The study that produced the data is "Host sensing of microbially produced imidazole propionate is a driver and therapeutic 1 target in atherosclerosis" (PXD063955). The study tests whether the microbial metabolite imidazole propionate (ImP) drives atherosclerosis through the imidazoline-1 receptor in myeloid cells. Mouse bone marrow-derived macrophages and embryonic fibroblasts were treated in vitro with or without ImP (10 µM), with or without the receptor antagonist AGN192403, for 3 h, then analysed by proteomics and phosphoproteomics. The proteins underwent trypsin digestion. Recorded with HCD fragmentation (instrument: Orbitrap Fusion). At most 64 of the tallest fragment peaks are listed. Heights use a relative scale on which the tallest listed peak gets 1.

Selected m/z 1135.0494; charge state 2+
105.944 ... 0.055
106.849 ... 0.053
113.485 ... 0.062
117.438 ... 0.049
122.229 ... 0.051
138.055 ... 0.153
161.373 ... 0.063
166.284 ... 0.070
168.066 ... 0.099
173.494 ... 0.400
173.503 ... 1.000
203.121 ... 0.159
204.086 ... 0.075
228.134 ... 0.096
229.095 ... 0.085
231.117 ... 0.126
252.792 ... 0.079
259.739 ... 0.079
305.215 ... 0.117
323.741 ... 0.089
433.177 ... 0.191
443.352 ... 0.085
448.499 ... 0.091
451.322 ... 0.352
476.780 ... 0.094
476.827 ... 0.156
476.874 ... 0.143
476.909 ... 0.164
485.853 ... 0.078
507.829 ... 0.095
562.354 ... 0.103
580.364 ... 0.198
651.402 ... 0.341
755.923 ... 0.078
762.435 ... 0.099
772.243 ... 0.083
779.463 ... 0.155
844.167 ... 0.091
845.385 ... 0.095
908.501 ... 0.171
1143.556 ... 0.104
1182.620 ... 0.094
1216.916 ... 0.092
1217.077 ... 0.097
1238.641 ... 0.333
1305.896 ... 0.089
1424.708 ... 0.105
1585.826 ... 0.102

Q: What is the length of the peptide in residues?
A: Peptide length = 17 residues.

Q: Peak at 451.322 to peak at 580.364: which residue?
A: A residue mass of 129.043, that of glutamate (E), matches the observed gap of 129.042.

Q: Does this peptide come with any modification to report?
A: Yes, it bears carbamidomethylation on C11 and a TMTpro tag on K17.

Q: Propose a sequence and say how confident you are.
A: MVSDINNAWGC(+57.02)LEQAEK(+304.21), probability 99%

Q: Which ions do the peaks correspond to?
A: 203.121 is a2; 231.117 is b2; 305.215 is whole tag; 433.177 is b4; 451.322 is y1; 562.354 is y2-H2O; 580.364 is y2; 651.402 is y3; 762.435 is y4-NH3; 779.463 is y4; 845.385 is b8; 908.501 is y5; 1238.641 is y8

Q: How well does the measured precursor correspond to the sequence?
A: The m/z should be 1135.0492 in theory, so the error is +0.1 ppm.